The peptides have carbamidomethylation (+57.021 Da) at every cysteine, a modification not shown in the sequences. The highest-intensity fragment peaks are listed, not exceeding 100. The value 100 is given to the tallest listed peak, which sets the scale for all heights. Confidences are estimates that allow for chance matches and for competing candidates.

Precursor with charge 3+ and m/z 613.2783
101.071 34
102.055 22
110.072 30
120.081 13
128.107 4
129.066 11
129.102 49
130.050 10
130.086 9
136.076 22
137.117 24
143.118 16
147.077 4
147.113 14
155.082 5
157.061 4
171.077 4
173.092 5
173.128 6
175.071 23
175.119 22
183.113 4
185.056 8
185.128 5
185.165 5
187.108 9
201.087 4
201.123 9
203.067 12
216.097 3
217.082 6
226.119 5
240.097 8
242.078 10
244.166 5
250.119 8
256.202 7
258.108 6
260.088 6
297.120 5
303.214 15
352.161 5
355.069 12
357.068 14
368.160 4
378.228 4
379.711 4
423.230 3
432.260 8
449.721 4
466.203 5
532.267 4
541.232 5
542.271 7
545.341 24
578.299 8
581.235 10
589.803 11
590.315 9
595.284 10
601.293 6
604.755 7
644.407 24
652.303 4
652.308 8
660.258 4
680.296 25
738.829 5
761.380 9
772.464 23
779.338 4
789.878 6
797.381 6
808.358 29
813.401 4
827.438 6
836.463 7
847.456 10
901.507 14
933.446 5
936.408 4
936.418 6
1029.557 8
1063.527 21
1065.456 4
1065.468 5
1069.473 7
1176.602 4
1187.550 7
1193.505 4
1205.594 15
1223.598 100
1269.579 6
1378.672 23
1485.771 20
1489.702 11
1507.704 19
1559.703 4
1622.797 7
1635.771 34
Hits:
* DSGAESDISESQVEEKK [90%]
Modified residues: none
Molecular formula: C73H120N20O35
Calculated mass: 1836.8225 Da
Cleavages seen: 8 of 16
Order not fixed by the main ion series: D1-S2, S6-D7, S9-E10, S11-K16
Annotation:
- y1-18, 129.102
- imm(Q), 101.071
- y15, 1635.771
- y12, 1378.672
- a2, 175.071
- imm(E), 102.055
- y9, 1063.527
- y13, 1507.704
- y1, 147.113
- b2, 203.067
- y13-18, 1489.702
- b3-18, 242.078
- y7, 847.456
- y1-17, 130.086
- b2-18, 185.056
- y14^2, 789.878
- b3, 260.088
- y10, 1176.602
- y9^2, 532.267

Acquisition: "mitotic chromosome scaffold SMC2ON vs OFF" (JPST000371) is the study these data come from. Sample origin: Gallus gallus. The study compares the protein composition of mitotic chromosome scaffolds from chicken cells with the condensin subunit SMC2 switched on or off. It uses SILAC labelling so that both conditions are mixed and quantified within the same runs. Recorded for this sample: material: mitotic chromosome scaffold; silac mix: SMC2 on versus SMC2 off. Enzyme used for proteolysis: trypsin. Run on LTQ Orbitrap Velos.